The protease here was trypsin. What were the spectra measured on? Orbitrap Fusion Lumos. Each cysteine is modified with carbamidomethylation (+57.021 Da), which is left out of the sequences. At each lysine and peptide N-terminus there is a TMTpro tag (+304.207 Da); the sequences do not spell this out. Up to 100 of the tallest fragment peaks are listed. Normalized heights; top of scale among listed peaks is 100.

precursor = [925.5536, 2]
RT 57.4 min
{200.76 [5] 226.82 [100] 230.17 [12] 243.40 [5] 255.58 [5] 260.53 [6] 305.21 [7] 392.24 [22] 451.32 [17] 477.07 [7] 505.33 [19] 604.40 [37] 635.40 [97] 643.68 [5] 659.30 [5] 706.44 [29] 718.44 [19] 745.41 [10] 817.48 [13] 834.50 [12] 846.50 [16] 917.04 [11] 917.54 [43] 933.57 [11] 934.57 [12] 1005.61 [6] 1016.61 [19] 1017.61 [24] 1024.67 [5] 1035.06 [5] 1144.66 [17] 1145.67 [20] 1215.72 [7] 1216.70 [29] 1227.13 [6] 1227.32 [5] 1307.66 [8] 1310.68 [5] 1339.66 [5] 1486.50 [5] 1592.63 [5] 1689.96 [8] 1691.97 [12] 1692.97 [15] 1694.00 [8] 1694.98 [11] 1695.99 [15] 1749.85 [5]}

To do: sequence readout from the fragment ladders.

The precursor appears at m/z 925.5536 with charge 2+; its neutral mass is 1849.093 Da.

We read the y series from the C-terminus, starting from water plus a proton (19.018):
y1 451.32: +432.30 = K(+304.21)
y3 635.40: +184.08 = maybe P + S; order not shown
y4 706.44: +71.04 = A
y5 834.50: +128.06 = Q
y6 933.57: +99.07 = V
What is left from the last y ion to MH+: 916.53 = a gap, not read here

b fragments, read from the N-terminus, starting with one proton (1.007):
b1 392.24: +391.23 = S with the terminal +304.21
b2 505.33: +113.09 = L/I
b3 604.40: +99.07 = V
b4 718.44: +114.04 = N
b5 846.50: +128.06 = Q
b6 917.54: +71.04 = A
b7 1016.61: +99.07 = V
b8 1144.66: +128.05 = Q

What the steps support is SLVNQAVQA{184.08}K; they leave the rest open. L = Leu or Ile.

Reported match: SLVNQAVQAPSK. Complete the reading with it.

PS weighs 184.085, for the gap of 184.08.
Calculated mass 1849.092 Da; observed 1849.093 Da.

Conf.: 99%
Peak assignments: 305.21 = cleaved tag; 392.24 = b1+; 451.32 = y1+; 505.33 = b2+; 604.40 = b3+; 635.40 = y3+; 706.44 = y4+; 718.44 = b4+; 817.48 = y5-NH3+; 834.50 = y5+; 846.50 = b5+; 917.04 = precursor-NH3++; 917.54 = b6+; 933.57 = y6+; 934.57 = y6+ M+1; 1016.61 = b7+; 1017.61 = b7+ M+1; 1144.66 = b8+; 1145.67 = b8+ M+1